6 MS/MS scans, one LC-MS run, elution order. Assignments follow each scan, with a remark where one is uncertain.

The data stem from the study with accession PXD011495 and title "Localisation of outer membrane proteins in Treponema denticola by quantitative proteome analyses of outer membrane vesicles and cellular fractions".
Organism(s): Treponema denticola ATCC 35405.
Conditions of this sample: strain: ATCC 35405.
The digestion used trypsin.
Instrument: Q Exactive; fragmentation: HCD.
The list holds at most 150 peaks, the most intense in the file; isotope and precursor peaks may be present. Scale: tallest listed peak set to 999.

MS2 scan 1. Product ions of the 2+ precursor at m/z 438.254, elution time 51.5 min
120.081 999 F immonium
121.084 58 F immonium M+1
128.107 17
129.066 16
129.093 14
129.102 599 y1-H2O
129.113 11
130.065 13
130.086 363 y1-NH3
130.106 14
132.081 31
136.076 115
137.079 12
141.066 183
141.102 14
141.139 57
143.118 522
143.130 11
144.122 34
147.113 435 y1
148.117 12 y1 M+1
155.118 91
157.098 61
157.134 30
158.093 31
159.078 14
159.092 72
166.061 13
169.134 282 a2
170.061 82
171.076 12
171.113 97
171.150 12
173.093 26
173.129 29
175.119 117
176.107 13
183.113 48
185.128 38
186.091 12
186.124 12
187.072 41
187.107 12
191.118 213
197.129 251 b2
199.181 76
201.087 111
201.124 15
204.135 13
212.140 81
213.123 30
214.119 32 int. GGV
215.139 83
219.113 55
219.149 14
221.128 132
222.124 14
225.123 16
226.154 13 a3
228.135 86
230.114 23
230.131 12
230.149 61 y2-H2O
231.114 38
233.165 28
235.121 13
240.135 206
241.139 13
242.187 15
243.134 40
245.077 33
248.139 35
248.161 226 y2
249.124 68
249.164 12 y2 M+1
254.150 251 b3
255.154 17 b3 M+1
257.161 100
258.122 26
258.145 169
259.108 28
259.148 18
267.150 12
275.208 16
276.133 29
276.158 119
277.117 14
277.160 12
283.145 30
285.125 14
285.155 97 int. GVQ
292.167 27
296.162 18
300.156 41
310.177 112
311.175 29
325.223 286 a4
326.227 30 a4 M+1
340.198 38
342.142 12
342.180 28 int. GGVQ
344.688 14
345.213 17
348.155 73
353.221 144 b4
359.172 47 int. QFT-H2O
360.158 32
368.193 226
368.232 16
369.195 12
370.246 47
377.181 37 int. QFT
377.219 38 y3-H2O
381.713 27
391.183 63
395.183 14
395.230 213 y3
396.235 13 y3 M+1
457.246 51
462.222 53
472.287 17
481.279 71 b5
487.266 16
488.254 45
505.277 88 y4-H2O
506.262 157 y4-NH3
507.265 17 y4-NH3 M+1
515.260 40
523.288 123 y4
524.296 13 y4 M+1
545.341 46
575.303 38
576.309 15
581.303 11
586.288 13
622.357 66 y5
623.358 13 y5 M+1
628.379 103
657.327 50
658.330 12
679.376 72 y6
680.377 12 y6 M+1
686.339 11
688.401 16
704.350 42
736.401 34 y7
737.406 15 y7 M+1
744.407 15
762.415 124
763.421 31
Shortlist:
- (+26)-LGGVQFTK | possible

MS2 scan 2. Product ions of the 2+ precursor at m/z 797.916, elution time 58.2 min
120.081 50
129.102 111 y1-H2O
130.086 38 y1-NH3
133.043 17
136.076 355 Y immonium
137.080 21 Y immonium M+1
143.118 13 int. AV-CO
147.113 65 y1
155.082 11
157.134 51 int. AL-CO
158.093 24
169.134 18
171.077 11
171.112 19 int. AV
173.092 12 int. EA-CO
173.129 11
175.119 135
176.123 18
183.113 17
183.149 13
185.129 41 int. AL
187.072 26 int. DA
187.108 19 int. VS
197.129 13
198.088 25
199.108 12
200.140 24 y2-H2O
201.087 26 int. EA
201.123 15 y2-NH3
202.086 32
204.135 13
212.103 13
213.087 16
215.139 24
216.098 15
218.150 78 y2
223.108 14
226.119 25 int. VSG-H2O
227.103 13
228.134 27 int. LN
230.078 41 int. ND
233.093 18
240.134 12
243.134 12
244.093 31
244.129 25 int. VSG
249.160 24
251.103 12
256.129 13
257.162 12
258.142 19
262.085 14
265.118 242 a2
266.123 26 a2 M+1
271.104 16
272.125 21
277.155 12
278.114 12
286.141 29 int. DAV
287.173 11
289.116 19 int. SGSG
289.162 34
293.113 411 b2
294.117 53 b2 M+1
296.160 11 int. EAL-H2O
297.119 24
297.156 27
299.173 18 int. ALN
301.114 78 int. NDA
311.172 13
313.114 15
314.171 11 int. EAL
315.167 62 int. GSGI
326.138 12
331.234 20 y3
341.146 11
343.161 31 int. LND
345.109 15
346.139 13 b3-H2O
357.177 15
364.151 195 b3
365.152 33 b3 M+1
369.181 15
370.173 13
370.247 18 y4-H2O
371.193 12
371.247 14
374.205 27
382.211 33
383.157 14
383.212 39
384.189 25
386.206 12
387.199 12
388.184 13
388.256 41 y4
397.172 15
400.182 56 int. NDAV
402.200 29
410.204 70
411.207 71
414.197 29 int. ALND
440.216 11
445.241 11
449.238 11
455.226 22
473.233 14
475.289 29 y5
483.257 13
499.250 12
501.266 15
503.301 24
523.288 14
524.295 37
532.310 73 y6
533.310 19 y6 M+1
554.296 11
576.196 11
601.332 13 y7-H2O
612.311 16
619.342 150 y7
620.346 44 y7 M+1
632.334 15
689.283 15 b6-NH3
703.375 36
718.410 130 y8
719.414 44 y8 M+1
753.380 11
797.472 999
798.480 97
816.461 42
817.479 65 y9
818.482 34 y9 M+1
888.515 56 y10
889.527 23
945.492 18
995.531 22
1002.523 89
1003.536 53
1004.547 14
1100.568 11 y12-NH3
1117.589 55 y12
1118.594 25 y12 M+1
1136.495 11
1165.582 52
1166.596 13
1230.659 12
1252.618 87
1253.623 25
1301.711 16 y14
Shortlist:
- YEALNDAVVSGSGIAK picked at isotope +1 | confident
Modifications: none

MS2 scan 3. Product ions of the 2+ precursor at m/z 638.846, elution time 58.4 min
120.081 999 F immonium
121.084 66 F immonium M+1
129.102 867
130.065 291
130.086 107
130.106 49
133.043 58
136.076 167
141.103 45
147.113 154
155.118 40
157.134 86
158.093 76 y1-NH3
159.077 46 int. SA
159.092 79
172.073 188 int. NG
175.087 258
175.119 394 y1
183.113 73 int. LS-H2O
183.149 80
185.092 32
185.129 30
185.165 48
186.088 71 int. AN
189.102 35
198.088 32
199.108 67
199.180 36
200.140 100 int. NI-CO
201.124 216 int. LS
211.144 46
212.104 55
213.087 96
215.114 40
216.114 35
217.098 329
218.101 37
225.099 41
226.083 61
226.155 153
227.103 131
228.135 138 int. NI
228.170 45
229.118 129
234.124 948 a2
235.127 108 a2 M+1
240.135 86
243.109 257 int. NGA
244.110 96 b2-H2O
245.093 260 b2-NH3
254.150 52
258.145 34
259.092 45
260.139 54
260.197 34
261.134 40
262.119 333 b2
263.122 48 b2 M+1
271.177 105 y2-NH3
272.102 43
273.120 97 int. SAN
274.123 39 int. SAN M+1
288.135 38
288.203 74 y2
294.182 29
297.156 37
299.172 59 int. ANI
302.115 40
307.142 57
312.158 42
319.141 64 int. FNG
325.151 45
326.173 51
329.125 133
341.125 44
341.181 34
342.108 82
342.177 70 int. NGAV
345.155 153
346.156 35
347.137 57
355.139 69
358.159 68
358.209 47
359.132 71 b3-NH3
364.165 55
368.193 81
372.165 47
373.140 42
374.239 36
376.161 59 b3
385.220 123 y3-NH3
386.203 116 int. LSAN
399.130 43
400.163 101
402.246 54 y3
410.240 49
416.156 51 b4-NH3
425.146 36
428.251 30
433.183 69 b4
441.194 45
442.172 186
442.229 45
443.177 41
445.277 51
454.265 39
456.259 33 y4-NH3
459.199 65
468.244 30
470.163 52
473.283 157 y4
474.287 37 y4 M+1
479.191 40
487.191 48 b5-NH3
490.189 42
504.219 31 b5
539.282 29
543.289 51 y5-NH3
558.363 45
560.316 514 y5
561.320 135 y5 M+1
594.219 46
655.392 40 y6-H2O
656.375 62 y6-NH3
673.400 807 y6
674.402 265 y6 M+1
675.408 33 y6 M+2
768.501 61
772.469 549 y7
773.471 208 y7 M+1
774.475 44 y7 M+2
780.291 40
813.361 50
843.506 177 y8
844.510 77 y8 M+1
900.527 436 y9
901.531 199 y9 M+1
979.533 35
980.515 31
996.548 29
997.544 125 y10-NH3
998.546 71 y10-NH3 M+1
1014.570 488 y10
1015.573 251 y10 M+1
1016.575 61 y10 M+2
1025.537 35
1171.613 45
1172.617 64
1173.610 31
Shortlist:
- NFNGAVLSANIR picked at isotope +1 | confident
Modifications: none

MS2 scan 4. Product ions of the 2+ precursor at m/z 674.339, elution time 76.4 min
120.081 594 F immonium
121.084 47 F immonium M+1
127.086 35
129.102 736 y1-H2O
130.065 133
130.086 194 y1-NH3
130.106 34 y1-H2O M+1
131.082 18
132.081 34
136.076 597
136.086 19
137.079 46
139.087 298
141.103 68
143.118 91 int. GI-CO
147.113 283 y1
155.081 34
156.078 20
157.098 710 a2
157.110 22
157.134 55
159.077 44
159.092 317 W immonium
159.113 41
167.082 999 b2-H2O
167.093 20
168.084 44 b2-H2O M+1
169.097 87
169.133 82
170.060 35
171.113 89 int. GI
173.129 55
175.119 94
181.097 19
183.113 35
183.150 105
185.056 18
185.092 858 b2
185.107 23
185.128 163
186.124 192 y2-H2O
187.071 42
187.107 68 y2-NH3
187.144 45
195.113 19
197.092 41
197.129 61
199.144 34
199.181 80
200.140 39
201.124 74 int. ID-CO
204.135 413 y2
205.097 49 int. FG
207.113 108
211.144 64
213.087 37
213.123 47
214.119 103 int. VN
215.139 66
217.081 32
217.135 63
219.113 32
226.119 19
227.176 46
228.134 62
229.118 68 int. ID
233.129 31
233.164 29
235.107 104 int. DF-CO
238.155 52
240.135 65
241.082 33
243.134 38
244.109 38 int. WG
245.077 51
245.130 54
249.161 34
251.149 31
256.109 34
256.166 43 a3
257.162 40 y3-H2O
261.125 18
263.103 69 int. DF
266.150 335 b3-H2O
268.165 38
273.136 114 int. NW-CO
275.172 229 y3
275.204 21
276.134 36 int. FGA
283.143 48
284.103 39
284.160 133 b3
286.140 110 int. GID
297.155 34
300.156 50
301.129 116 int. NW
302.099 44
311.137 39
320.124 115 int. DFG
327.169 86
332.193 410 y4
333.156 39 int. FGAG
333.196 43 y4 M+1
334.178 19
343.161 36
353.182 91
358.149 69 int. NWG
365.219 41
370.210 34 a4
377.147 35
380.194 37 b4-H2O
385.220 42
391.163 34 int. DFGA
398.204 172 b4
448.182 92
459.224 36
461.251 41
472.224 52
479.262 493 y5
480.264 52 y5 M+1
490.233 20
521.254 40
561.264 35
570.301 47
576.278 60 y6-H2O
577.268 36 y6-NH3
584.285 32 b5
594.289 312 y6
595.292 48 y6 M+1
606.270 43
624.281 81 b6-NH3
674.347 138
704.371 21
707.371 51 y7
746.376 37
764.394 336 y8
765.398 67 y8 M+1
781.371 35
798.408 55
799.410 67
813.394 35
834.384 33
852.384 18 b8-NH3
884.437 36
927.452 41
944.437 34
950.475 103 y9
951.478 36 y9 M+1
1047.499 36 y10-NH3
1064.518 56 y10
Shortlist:
- (+26)-ASVNWGIDFGAGK | probable
Modifications: an acetaldehyde adduct on the N-terminus

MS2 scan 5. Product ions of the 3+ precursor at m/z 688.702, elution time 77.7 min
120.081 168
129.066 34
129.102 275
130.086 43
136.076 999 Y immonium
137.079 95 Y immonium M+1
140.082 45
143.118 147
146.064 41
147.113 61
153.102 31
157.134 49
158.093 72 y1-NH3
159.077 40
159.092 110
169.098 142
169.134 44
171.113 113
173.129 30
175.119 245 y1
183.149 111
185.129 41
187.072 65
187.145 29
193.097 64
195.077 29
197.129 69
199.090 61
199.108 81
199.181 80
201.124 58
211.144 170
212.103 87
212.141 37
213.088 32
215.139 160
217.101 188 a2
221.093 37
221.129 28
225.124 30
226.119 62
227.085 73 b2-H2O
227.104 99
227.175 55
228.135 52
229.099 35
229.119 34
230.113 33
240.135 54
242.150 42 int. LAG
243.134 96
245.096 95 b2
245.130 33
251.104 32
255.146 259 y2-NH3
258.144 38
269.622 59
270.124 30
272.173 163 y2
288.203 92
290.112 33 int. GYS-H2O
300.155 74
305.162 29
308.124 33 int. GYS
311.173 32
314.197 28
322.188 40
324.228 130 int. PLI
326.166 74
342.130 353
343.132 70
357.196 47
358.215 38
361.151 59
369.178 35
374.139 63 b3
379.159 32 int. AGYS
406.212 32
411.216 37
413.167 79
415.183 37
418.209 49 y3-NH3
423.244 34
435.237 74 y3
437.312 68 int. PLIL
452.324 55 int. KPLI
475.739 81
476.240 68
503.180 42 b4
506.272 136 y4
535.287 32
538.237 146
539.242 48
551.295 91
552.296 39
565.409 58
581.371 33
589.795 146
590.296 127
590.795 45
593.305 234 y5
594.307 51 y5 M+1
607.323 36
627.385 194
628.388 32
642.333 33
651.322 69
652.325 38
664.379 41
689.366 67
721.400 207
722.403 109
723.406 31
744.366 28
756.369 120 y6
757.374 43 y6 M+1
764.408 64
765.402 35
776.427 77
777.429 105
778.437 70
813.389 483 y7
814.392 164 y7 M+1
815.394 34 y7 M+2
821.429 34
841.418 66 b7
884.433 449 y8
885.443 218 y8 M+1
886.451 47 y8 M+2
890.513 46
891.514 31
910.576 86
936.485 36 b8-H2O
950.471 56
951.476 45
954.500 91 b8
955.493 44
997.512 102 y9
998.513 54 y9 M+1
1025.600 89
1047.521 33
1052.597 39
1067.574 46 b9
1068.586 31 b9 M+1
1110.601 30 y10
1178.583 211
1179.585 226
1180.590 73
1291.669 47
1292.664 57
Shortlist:
- (ac)-AMEEKPLILLAGYSAYPR | probable
Modifications: acetylation on the N-terminus

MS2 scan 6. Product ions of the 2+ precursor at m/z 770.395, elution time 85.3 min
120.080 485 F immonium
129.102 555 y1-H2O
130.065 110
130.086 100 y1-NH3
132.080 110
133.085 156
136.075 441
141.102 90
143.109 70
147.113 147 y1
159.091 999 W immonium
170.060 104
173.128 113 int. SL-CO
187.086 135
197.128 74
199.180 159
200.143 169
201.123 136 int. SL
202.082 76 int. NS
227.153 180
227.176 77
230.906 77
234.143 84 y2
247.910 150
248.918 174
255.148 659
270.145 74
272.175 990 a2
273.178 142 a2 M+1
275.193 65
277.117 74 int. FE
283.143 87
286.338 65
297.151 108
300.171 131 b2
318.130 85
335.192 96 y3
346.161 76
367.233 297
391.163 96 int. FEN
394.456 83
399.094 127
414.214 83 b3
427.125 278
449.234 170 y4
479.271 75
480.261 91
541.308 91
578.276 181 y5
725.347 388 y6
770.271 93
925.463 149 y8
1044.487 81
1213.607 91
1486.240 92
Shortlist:
- WINSLSIFENTSK picked at isotope +1 | confident
Modifications: none